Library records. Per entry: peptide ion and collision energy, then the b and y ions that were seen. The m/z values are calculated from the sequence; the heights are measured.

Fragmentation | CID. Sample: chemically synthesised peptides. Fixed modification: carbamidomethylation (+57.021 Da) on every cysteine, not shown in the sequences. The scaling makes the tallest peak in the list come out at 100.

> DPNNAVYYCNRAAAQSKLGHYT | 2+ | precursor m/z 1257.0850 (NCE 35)
805.4203	1	y7
951.9494	1	y16++
1004.5160	1	y9
1094.0237	3	y19++
1116.0242	3	b20++
1151.0450	4	y20++
1197.5558	6	b21++
1199.5715	100	y21++
1576.7649	1	y14
1739.8282	1	y15
1902.8916	1	y16

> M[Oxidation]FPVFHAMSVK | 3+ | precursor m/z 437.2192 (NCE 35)
268.1490	3	y5++
295.1111	13	b2
388.1834	3	b6++
392.1638	3	b3
410.2127	8	y7++
459.7469	8	y8++
508.2733	100	y9++
535.2908	5	y5
581.8075	13	y10++
819.4182	3	y7

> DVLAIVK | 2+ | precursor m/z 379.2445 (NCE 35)
147.1128	3	y1
215.1026	27	b2
215.6548	3	y4++
246.1812	4	y2
321.7311	3	y6++
328.1867	6	b3
359.2653	6	y3
399.2238	3	b4
430.3024	23	y4
512.3079	3	b5
543.3865	100	y5
611.3763	4	b6

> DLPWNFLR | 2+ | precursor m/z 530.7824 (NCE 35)
229.1183	3	b2
416.7269	100	y6++
435.2714	1	y3
512.2504	1	b4
549.3143	2	y4
735.3937	2	y5
832.4464	13	y6

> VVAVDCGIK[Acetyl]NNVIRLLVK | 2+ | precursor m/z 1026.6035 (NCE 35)
359.2653	3	y3
369.2496	4	b4
472.3493	6	y4
484.2766	4	b5
534.8480	1	y9++
549.7842	2	b10++
606.8057	8	b11++
619.9008	2	y10++
628.4504	20	y5
644.3073	3	b6
656.3399	5	b12++
676.4428	3	y11++
701.3287	4	b7
704.9536	4	y12++
712.8820	9	b13++
741.5345	29	y6
784.9689	100	y13++
790.9325	49	b14++
814.4128	13	b8
840.6029	12	y7
842.4824	17	y14++
847.4745	22	b15++
892.0165	27	y15++
904.0165	21	b16++
927.5351	41	y16++
953.5508	6	b17++
954.6459	18	y8
977.0693	6	y17++
984.5182	14	b9
1068.6888	21	y9
1098.5612	9	b10
1212.6041	9	b11
1238.7943	25	y10
1311.6726	14	b12
1351.8784	5	y11
1408.8999	14	y12
1424.7566	8	b13
1568.9305	6	y13
1580.8577	8	b14
1683.9574	11	y14
1693.9418	6	b15
1783.0259	1	y15
1807.0259	10	b16
1906.0942	2	b17

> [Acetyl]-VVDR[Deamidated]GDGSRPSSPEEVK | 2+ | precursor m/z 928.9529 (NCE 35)
356.1816	12	b3
375.2238	5	y3
513.2667	3	b4
541.7649	3	b10++
558.2882	1	y10++
570.2882	1	b5
586.7990	47	y11++
601.3192	12	y5
672.8231	73	y13++
685.3151	7	b6
688.3512	9	y6
742.3366	5	b7
751.3657	81	y14++
806.3659	1	b15++
808.8792	6	y15++
829.3687	4	b8
855.9001	4	b16++
858.4134	7	y16++
872.4360	39	y8
985.4697	19	b9
1028.5371	7	y9
1115.5691	6	y10
1169.5546	10	b11
1172.5906	100	y11
1256.5865	17	b12
1287.6176	10	y12
1344.6390	63	y13
1482.6819	8	b14
1501.7241	1	y14
1611.7245	27	b15
1710.7930	8	b16

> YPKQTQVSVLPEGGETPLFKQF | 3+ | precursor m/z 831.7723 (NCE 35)
294.1448	7	y2
389.2183	1	b3
390.2262	3	y6++
422.2398	20	y3
423.2294	7	b7++
440.7500	3	y7++
466.7455	3	b8++
505.2713	6	y8++
516.2797	14	b9++
517.2769	4	b4
562.2928	2	y10++
569.3082	19	y4
572.8217	30	b10++
618.3246	2	b5
621.3481	2	b11++
675.3405	74	y12++
682.3923	8	y5
685.8694	12	b12++
714.3801	10	b13++
731.8824	30	y13++
742.8908	5	b14++
746.3832	6	b6
779.4450	77	y6
781.4167	14	y14++
807.4121	13	b15++
845.4516	12	b7
857.9360	57	b16++
874.4669	2	y16++
880.4927	14	y7
906.4623	2	b17++
932.4836	5	b8
963.0044	43	b18++
1009.5353	4	y8
1031.5520	24	b9
1036.5386	56	b19++
1066.5568	10	y9
1100.5861	100	b20++
1117.0968	1	y20++
1123.5782	13	y10
1144.6361	81	b10
1164.6154	21	b21++
1165.6232	15	y21++
1252.6208	3	y11
1349.6736	73	y12
1370.7314	2	b12
1462.7577	7	y13
1714.8646	1	b16

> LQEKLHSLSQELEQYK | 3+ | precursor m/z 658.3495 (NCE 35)
242.1499	17	b2
284.1423	1	y4++
310.1761	9	y2
340.6843	3	y5++
371.1925	9	b3
375.2189	5	b6++
405.2056	3	y6++
418.7349	9	b7++
438.2347	9	y3
469.2349	4	y7++
475.2769	19	b8++
499.2875	11	b4
512.7509	19	y8++
518.7929	15	b9++
567.2773	23	y4
569.2930	8	y9++
582.8222	9	b10++
612.3715	24	b5
647.3435	37	b11++
680.3614	32	y5
681.3384	17	y11++
703.8856	16	b12++
737.8804	15	y12++
749.4304	17	b6
768.4069	15	b13++
801.9279	23	y13++
809.4039	39	y6
832.4361	25	b14++
836.4625	8	b7
866.4492	100	y14++
913.9678	15	b15++
930.4785	13	y15++
937.4625	16	y7
949.5466	5	b8
1024.4945	52	y8
1036.5786	4	b9
1137.5786	9	y9
1224.6107	8	y10
1361.6696	1	y11

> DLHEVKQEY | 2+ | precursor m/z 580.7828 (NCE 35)
182.0812	5	y1
311.1237	2	y2
361.6952	3	b6++
366.1772	16	b3
425.7245	4	b7++
439.1823	3	y3
466.7273	100	y7++
490.2458	42	b8++
495.2198	18	b4
523.2693	31	y8++
567.2773	12	y4
594.2882	20	b5
666.3457	16	y5
722.3832	5	b6
795.3883	21	y6
850.4418	9	b7
932.4472	3	y7
979.4843	5	b8

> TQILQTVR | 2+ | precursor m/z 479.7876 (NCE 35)
175.1190	4	y1
230.1135	61	b2
274.1874	4	y2
343.1976	27	b3
365.2345	1	y6++
375.2350	12	y3
429.2638	3	y7++
456.2816	12	b4
503.2936	24	y4
584.3402	4	b5
616.3777	57	y5
685.3879	2	b6
729.4617	100	y6
784.4564	1	b7

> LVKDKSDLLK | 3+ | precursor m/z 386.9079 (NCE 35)
147.1128	8	y1
213.1598	14	b2
260.1969	3	y2
288.1736	5	y5++
292.6920	6	b5++
336.2080	3	b6++
341.2547	2	b3
352.2211	10	y6++
373.2809	16	y3
393.7214	3	b7++
409.7346	6	y7++
450.2635	4	b8++
456.2816	7	b4
473.7820	100	y8++
488.3079	8	y4
506.8055	7	b9++
523.3162	50	y9++
575.3399	8	y5
584.3766	5	b5
703.4349	2	y6
818.4618	7	y7
899.5197	2	b8

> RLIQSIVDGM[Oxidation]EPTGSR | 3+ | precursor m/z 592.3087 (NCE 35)
175.1190	3	y1
210.6137	1	y4++
256.1712	2	b4++
259.1401	22	y5++
262.1510	5	y2
270.1924	2	b2
299.6872	3	b5++
319.1725	11	y3
323.6614	2	y6++
356.2292	22	b6++
383.2765	7	b3
397.1791	13	y7++
405.7634	43	b7++
420.2201	6	y4
425.6898	19	y8++
463.2769	15	b8++
483.2033	39	y9++
491.7876	17	b9++
511.3351	13	b4
517.2729	85	y5
532.7375	33	y10++
565.3054	45	b10++
598.3671	13	b5
629.8267	100	b11++
632.7955	5	y12++
646.3155	26	y6
678.3530	3	b12++
696.8248	3	y13++
711.4512	52	b6
728.8768	28	b13++
753.3669	2	y14++
757.3876	12	b14++
793.3509	14	y7
800.9036	8	b15++
809.9089	19	y15++
810.5196	45	b7
850.3723	18	y8
925.5466	14	b8
965.3993	36	y9
982.5680	7	b9
1064.4677	16	y10
1129.6034	1	b10
1258.6460	7	b11

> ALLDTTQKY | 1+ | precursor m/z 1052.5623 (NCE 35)
298.2125	1	b3
310.1761	7	y2
413.2395	20	b4
438.2347	14	y3
514.2871	30	b5
539.2824	25	y4
615.3348	36	b6
640.3301	73	y5
743.3934	86	b7
755.3570	41	y6
868.4411	38	y7
871.4883	100	b8
981.5251	4	y8

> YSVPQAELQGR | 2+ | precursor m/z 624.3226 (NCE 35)
232.1404	2	y2
251.1026	2	b2
350.1711	1	b3
360.1990	3	y3
449.7407	100	y8++
473.2831	5	y4
499.2749	22	y9++
602.3256	5	y5
673.3628	9	y6
775.3621	1	b7
801.4213	3	y7
898.4741	62	y8
997.5425	3	y9
1016.5048	2	b9